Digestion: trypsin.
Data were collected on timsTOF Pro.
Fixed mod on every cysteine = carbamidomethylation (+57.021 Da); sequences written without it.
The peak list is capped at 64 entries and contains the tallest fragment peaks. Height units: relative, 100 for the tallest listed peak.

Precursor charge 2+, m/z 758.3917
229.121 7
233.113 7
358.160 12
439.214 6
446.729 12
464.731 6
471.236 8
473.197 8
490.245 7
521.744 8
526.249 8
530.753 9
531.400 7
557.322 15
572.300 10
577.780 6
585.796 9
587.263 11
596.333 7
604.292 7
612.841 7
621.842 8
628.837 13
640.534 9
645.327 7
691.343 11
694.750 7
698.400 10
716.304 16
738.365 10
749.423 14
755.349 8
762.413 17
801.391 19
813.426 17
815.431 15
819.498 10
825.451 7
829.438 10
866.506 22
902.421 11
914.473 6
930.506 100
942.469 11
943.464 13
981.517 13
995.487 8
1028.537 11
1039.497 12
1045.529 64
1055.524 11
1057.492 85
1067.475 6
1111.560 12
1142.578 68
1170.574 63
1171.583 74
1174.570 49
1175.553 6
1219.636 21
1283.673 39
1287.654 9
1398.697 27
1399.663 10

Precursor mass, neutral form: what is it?
Neutral mass = 2 × (m/z − 1.00728) = 1514.769 Da.

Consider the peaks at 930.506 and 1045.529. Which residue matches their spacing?
Measured gap 115.023 versus residue mass 115.027: a match to aspartate (D).

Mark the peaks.
233.113 -> y2 +DV, 762.413 -> y6, 930.506 -> y8 +PA, 1045.529 -> y9 +D, 1174.570 -> y10 +E, 1287.654 -> y11 +L, 229.121 -> b2 +DL, 471.236 -> b4 +LE, 1057.492 -> b9, 1170.574 -> b10 +L, 585.796 -> b10²⁺, 1283.673 -> b11 +L, 1398.697 -> b12 +D, 815.431 -> y7-H2O, 866.506 -> y8-CH4SO, 446.729 -> b8-H2O²⁺, 1039.497 -> b9-H2O, 691.343 -> b12-NH3²⁺, 1142.578 -> a10, 358.160 -> int. LED, 698.400 -> int. PARM(+15.99)LL, 1171.583 -> b10+i

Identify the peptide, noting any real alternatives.
DLLEDPARM(+15.99)LLDV (confidence 99%)

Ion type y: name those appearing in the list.
y2, y6, y8, y9, y10 and y11.